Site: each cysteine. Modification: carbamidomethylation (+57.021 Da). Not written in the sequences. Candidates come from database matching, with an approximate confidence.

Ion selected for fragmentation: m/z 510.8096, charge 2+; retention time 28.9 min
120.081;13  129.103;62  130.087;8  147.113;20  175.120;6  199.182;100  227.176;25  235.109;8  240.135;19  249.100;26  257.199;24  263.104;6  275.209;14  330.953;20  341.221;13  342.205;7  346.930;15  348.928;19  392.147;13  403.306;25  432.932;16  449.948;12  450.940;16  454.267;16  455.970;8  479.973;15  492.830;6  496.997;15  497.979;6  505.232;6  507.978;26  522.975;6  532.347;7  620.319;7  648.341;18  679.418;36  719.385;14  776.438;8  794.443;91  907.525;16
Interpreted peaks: 147.113 -> y1 +K | 275.209 -> y2 +K | 403.306 -> y3 +K | 532.347 -> y4 +E | 679.418 -> y5 +F | 794.443 -> y6 +D | 907.525 -> y7 +L | 454.267 -> y7²⁺ | 227.176 -> b2 +LL | 342.205 -> b3 +D | 129.103 -> y1-H2O | 130.087 -> y1-NH3 | 257.199 -> y2-H2O | 776.438 -> y6-H2O | 199.182 -> a2 | 235.109 -> internal DF-CO | 263.104 -> internal DF | 392.147 -> internal DFE | 505.232 -> internal LDFE | 120.081 -> F immonium
Interpretation: LLDFEKKK
Chance of being right: 99%
Modifications: none; Elemental formula: C48H81N11O13; Calculated monoisotopic mass: 1019.6015 Da; Precursor mass error: +3.0 ppm; Share of listed intensity explained: 64%; Bond coverage: 7 of 7; Protein: Cadherin-6 (CDH6, P55285); Location: 334-341; Protein's organism: Homo sapiens; Measured neutral mass: 1019.605 Da

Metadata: The sample comes from Homo sapiens. enzyme=trypsin. The experiment used HCD for fragmentation.